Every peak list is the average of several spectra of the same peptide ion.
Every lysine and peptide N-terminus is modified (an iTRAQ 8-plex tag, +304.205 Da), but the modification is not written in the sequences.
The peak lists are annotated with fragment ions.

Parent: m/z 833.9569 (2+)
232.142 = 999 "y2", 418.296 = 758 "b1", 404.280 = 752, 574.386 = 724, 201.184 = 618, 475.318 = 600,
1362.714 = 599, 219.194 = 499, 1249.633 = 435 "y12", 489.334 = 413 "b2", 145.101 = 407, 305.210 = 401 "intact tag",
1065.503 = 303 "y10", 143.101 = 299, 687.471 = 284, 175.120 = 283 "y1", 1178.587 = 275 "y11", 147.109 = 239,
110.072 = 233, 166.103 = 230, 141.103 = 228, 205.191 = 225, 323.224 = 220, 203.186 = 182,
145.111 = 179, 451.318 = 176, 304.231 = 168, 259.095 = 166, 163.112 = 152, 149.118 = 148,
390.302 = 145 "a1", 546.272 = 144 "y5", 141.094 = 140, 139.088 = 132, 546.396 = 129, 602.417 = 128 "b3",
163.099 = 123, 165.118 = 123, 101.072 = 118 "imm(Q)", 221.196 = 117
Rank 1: LALGFSVEQADGR - 0.99
Formula: C66[13C]7H119N20[15N]O23
Calculated mass: 1665.8993 Da
Share of listed intensity explained: 35%
Bonds covered: 6 of 12
Protein match: Maltose/maltodextrin transport system permease protein MalG (malG, P68183)
Protein positions: 61-73
Taxon: Escherichia coli
Stretches of unproven order: G4-E8, Q9-D11

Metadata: Sample origin: Escherichia coli. Fragmented using HCD.